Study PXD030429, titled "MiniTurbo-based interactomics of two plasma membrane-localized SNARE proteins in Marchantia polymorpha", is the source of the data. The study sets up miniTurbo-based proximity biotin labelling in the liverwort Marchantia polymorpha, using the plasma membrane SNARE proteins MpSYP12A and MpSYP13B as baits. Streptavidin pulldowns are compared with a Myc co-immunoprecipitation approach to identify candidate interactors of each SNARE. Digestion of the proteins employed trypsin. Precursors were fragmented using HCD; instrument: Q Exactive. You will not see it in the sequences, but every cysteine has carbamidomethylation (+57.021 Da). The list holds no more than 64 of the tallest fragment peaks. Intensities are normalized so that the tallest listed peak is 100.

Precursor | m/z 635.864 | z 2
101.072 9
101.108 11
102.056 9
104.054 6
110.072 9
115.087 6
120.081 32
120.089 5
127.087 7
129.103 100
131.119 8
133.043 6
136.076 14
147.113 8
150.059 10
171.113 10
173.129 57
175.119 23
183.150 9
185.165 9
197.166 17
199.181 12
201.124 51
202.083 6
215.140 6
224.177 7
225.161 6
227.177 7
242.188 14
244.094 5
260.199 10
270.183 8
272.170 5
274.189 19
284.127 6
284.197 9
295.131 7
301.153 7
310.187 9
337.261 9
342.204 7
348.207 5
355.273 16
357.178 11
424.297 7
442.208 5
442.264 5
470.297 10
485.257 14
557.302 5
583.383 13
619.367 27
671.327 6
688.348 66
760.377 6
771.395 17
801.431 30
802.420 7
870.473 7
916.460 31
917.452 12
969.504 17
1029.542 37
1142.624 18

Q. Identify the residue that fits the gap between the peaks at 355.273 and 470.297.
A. The gap equals 115.024 and corresponds to aspartate (D), which has a residue mass of 115.027.

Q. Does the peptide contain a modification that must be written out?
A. None to report.

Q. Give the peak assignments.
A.
a1 101.11
Imm-E 102.06
Imm-M 104.05
y1 175.12
b2-H2O 224.18
b2-NH3 225.16
b2 242.19
y2 274.19
b3-H2O 337.26
int. LID 342.20
b3 355.27
b4 470.30
b5 583.38
y6-NH3 671.33
y6 688.35
y7 801.43
y8 916.46
y9 1029.54
y10 1142.62

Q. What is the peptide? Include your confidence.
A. KLIDLPGMEVR
Assignment confidence: confident, 99%
Next best: none in contention

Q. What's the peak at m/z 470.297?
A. mz=470.297; ion=b4; description=the first 4 residues (KLID), charge 1+

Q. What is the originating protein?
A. dynamin GTPase (AXG93_1838s1110, A0A176WGT2), residues 140 to 150.